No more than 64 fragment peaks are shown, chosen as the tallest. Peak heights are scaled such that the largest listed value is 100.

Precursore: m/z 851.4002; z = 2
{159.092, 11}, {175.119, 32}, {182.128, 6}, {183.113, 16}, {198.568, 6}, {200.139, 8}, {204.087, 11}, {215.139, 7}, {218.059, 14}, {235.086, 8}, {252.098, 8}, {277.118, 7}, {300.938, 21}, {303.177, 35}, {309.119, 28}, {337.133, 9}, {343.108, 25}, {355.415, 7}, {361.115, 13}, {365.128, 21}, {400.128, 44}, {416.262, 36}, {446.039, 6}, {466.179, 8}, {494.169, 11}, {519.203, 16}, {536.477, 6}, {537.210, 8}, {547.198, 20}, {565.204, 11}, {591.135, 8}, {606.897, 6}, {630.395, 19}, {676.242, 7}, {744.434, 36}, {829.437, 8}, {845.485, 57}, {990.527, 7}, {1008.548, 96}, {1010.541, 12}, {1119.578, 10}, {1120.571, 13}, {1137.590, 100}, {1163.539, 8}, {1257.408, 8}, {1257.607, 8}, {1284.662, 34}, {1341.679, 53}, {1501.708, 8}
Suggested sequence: EAC(cam)GFEYTNK(hib)LQR
Probability correct: 0.90
Next best: none found
Elemental formula: C73H112N20O25S
Calculated monoisotopic mass: 1700.7828 Da
Matched intensity: 75%
Bond coverage: 11 of 12
Precursor neutral mass: 1700.786 Da
Peak labels:
y1 175.119
int(C(cam)G) 218.059
int(FE) 277.118
y2 303.177
b3-H2O 343.108
b3 361.115
int(C(cam)GF) 365.128
b4-H2O 400.128
y3 416.262
int(C(cam)GFE) 494.169
a5 537.210
b5-H2O 547.198
b5 565.204
y4 630.395
b6-H2O 676.242
y5 744.434
y6 845.485
y7-H2O 990.527
y7 1008.548
y8-H2O 1119.578
y8-NH3 1120.571
y8 1137.590
y9 1284.662
y10 1341.679
y11 1501.708

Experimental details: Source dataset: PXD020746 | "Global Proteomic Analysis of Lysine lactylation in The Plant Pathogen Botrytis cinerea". Experimental condition: organism: Botrytis cinerea; strain: B05.10; material: mycelium; genotype: wild type; medium: YEPD; extract: anti-lactyllysine enriched tryptic peptides. Digestion enzyme: trypsin. Measured on Q Exactive HF (HCD).